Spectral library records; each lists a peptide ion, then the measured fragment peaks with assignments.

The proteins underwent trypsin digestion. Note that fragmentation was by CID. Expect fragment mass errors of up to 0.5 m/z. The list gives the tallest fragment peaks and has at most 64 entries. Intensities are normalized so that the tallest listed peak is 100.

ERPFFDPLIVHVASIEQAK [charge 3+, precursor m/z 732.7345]
{294.3, 25%}  {296.3, 6%}  {324.2, 14%}
{423.4, 7%}[y8++]  {439.2, 17%}  {475.3, 9%}[y4+]
{491.9, 30%}[y9++]  {493.0, 7%}  {502.0, 9%}
{507.2, 6%}  {541.5, 12%}[y10++]  {558.5, 25%}[b9++]
{560.4, 13%}  {570.5, 6%}[y5-H2O+]  {588.5, 7%}[y5+]
{591.6, 10%}  {597.8, 10%}[y11++]  {598.6, 7%}
{604.8, 7%}  {608.1, 12%}[b10++]  {653.6, 9%}
{745.7, 6%}  {746.5, 83%}[y7+]  {747.5, 28%}[y7+ M+1]
{761.6, 22%}[b13++]  {774.5, 7%}[b6-H2O+]  {775.5, 7%}
{790.9, 6%}  {792.4, 100%}[b6+]  {793.5, 38%}[b6+ M+1]
{794.4, 9%}  {796.4, 11%}  {797.4, 14%}
{811.9, 9%}  {812.7, 10%}  {822.5, 6%}
{845.5, 66%}[y8+]  {846.6, 27%}[y8+ M+1]  {847.6, 7%}
{850.6, 6%}  {852.7, 7%}[b15-H2O++]  {855.1, 9%}
{868.8, 10%}  {869.7, 8%}  {912.8, 29%}
{926.3, 18%}[b16++]  {956.3, 21%}[y17++]  {982.6, 54%}[y9+]
{983.6, 30%}[y9+ M+1]  {984.6, 8%}  {990.4, 8%}
{1002.5, 25%}[b8+]  {1003.5, 14%}[b8+ M+1]  {1004.6, 6%}
{1010.6, 11%}  {1011.5, 6%}  {1025.7, 13%}[b18++]
{1067.0, 7%}  {1081.6, 18%}[y10+]  {1082.6, 12%}[y10+ M+1]
{1115.6, 30%}[b9+]  {1116.7, 17%}[b9+ M+1]  {1214.7, 40%}[b10+]
{1215.7, 25%}[b10+ M+1]
Certainty: 0.99

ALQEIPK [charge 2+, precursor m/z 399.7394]
{120.1, 2%}  {129.1, 2%}  {147.1, 1%}[y1+]
{157.1, 15%}[a2+]  {162.2, 1%}  {185.1, 16%}[b2+]
{207.1, 4%}  {208.2, 2%}  {226.2, 3%}[y2-H2O+]
{235.1, 6%}  {236.2, 2%}  {244.2, 19%}[y2+]
{307.9, 18%}[y5++]  {313.3, 4%}[b3+]  {419.4, 1%}
{420.3, 1%}  {425.3, 1%}  {442.3, 5%}[b4+]
{449.3, 8%}  {450.3, 9%}  {451.3, 1%}
{486.3, 20%}[y4+]  {487.4, 4%}[y4+ M+1]  {527.3, 3%}[a5+]
{537.4, 2%}[b5-H2O+]  {553.4, 1%}  {554.7, 1%}
{555.4, 13%}[b5+]  {556.3, 3%}[b5+ M+1]  {562.4, 9%}
{563.3, 16%}  {564.3, 3%}  {596.4, 2%}
{597.4, 5%}[y5-NH3+]  {598.4, 1%}[y5-NH3+ M+1]  {614.4, 100%}[y5+]
{615.4, 23%}[y5+ M+1]  {649.5, 2%}  {650.4, 4%}
{652.4, 2%}[b6+]  {660.4, 2%}  {727.5, 2%}
Certainty: 0.99

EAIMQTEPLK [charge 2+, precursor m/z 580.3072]
{201.1, 10%}[b2+]  {260.2, 12%}[y2+]  {268.2, 12%}
{296.2, 25%}[b3-H2O+]  {300.2, 9%}  {314.2, 11%}[b3+]
{344.2, 11%}  {351.1, 30%}  {357.3, 59%}[y3+]
{358.3, 9%}  {387.3, 8%}  {393.2, 7%}
{403.3, 7%}  {415.0, 27%}  {423.8, 45%}[y7++]
{427.2, 32%}[b4-H2O+]  {442.8, 12%}  {444.2, 7%}
{445.3, 7%}[b4+]  {449.5, 7%}  {450.3, 8%}
{486.4, 77%}[y4+]  {487.4, 15%}[y4+ M+1]  {491.3, 9%}
{503.0, 7%}  {587.3, 87%}[y5+]  {588.3, 17%}[y5+ M+1]
{608.4, 27%}  {609.3, 15%}  {610.3, 10%}
{631.3, 16%}  {638.3, 7%}  {656.2, 30%}[b6-H2O+]
{657.3, 7%}  {674.3, 6%}[b6+]  {680.4, 8%}
{696.4, 7%}  {697.4, 23%}[y6-H2O+]  {698.5, 32%}
{699.5, 9%}  {702.4, 21%}  {703.4, 10%}
{715.4, 100%}[y6+]  {716.4, 20%}[y6+ M+1]  {719.3, 7%}
{721.8, 9%}  {737.4, 20%}  {738.4, 10%}
{753.6, 9%}  {754.5, 20%}  {762.7, 36%}
{763.6, 13%}  {767.3, 21%}  {768.3, 7%}
{773.3, 11%}  {778.4, 14%}  {785.4, 13%}[b7-H2O+]
{803.4, 9%}[b7+]  {815.5, 8%}  {828.4, 8%}[y7-H2O+]
{846.4, 78%}[y7+]  {847.5, 19%}[y7+ M+1]  {884.5, 7%}
{959.5, 17%}[y8+]
Certainty: 0.99

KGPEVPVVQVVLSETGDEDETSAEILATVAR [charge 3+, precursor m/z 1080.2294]
{446.3, 24%}[y4+]  {511.3, 18%}[b5+]  {517.3, 46%}[y5+]
{567.0, 16%}[b11++]  {630.4, 47%}[y6+]  {732.4, 13%}
{743.6, 48%}[y7+]  {744.4, 21%}[y7+ M+1]  {782.6, 16%}
{801.6, 17%}[b16-H2O++ or y15-H2O++]  {872.6, 36%}[y8+]  {873.6, 15%}[y8+ M+1]
{890.3, 28%}  {930.6, 16%}  {933.8, 15%}
{934.6, 17%}[b9+]  {943.6, 34%}[y9+]  {944.6, 16%}[y9+ M+1]
{988.7, 19%}[y19-H2O++]  {989.9, 14%}  {990.7, 13%}
{997.3, 16%}[y19++]  {1105.4, 24%}[b21++]  {1131.8, 46%}[y11+]
{1132.7, 33%}  {1133.8, 27%}  {1139.9, 26%}
{1172.0, 17%}  {1175.8, 22%}  {1184.3, 24%}[b23++]
{1185.1, 22%}  {1189.3, 14%}  {1240.2, 20%}
{1245.8, 32%}[b12+]  {1246.9, 27%}[b12+ M+1]  {1249.0, 70%}[b24++]
{1249.8, 32%}  {1260.8, 24%}[y12+]  {1262.7, 17%}
{1285.3, 13%}  {1289.7, 15%}  {1296.8, 28%}
{1305.6, 83%}[b25++]  {1306.2, 45%}  {1353.1, 40%}
{1353.9, 20%}  {1362.0, 96%}[b26++]  {1362.7, 50%}
{1363.4, 24%}  {1375.8, 44%}[y13+]  {1376.8, 19%}[y13+ M+1]
{1388.5, 38%}  {1397.6, 100%}[b27++]  {1398.4, 88%}
{1439.6, 21%}  {1448.1, 46%}[b28++]  {1448.8, 24%}
{1479.6, 15%}  {1486.8, 19%}[y14-H2O+]  {1489.1, 53%}
{1497.4, 20%}[b29++]  {1498.5, 35%}  {1533.5, 39%}
{1676.8, 22%}[y16+]
Certainty: 0.99